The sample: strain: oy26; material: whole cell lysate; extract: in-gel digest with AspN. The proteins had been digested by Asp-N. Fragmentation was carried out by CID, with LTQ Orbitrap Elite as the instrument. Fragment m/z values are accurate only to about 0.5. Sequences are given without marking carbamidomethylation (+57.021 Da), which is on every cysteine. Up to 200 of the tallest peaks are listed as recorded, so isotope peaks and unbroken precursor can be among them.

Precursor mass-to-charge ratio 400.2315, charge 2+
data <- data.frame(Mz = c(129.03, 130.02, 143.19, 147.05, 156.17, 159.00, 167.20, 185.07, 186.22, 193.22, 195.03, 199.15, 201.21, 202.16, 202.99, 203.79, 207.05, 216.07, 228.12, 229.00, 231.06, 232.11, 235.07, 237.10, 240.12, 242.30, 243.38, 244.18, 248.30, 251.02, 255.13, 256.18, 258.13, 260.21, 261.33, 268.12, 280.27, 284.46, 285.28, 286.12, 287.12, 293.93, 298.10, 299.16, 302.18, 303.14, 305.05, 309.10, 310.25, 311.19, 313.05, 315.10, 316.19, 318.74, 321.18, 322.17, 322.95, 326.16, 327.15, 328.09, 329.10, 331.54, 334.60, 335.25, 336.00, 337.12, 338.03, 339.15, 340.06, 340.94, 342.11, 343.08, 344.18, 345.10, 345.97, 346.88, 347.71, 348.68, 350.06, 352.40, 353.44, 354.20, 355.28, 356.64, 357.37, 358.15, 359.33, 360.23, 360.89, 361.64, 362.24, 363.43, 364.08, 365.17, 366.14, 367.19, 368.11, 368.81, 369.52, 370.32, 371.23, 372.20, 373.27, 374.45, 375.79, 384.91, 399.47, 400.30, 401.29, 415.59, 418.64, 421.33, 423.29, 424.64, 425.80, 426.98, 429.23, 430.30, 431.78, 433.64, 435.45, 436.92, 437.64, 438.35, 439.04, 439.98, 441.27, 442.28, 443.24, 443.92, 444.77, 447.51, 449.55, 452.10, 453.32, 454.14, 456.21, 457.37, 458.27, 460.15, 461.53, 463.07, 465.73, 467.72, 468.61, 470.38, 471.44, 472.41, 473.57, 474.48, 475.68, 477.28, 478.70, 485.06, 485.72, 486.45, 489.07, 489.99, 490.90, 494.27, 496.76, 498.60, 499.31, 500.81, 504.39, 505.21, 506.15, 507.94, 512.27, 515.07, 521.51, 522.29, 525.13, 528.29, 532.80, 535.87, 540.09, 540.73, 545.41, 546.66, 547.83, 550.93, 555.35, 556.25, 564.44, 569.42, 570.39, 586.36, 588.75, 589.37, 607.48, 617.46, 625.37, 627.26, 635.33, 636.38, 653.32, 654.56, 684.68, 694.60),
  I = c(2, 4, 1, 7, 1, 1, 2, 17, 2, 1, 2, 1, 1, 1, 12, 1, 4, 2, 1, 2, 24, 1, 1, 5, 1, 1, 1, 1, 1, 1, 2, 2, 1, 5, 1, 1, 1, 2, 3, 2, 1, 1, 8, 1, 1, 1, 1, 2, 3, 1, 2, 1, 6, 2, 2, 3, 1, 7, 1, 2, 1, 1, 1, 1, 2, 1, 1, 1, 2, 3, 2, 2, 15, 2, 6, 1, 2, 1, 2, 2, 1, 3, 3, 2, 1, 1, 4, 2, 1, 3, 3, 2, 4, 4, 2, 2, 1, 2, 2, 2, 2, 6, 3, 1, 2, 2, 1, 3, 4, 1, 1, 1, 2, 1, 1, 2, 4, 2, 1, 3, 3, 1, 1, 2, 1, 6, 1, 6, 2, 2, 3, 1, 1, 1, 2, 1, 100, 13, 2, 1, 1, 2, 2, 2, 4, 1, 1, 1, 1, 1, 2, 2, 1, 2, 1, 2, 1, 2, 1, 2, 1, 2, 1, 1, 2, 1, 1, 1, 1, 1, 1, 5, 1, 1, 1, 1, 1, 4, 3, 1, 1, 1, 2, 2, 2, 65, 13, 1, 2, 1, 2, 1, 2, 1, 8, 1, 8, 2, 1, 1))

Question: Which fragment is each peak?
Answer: y4 456.21, y5 569.42, b2 231.06, b3 344.18, y4 M+1 457.37, y5 M+1 570.39, a2 202.99, b6 653.32, b6-H2O 635.33, b3-H2O 326.16, y1 147.05, a3 316.19, y2 260.21, b5-H2O 522.29, y3 359.33, b4-H2O 423.29, b6-H2O M+1 636.38

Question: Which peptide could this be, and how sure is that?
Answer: DDLPVIK
How sure: 99%
Other candidates: none in contention

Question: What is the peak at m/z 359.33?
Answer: The ion y3 gives the peak at m/z 359.33; it corresponds to the last 3 residues (VIK), charge 1+.

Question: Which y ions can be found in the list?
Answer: y1, y2, y3, y4 and y5.

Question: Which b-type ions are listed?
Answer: b2, b3 and b6.

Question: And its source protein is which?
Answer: CUE domain-containing protein 5 (SPBC16E9.02c, O14319), residues 143 to 149.